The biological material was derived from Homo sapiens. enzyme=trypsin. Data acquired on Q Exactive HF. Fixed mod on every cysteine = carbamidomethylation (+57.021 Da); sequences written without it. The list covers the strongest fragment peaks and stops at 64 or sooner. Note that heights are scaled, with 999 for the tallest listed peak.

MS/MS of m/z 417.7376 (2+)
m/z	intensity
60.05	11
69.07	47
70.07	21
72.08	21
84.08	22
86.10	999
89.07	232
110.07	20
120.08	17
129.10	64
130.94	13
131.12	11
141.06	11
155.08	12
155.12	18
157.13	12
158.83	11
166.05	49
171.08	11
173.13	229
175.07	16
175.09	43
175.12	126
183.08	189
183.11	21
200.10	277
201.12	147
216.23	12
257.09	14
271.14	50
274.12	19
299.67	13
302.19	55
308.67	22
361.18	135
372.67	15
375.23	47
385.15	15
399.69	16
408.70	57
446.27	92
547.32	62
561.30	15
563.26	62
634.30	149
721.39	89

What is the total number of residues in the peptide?
8 amino acid residues.

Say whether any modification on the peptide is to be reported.
Nope.

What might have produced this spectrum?
ISSTASLR
Probability: 0.99

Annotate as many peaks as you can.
{"immonium S": 60.05, "immonium L/I": 86.10, "a2": 173.13, "internal SS": 175.07, "y1": 175.12, "b2-H2O": 183.11, "b2": 201.12, "y6-H2O 2+": 308.67, "y3": 375.23, "y4": 446.27, "y5": 547.32, "y7": 721.39}

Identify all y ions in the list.
y1, y3, y4, y5 and y7.

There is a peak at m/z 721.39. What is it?
That's y7 at m/z 721.39, in other words the last 7 residues (SSTASLR), charge 1+.

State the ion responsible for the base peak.
m/z 86.10 represents immonium L/I, namely the immonium ion of leucine or isoleucine.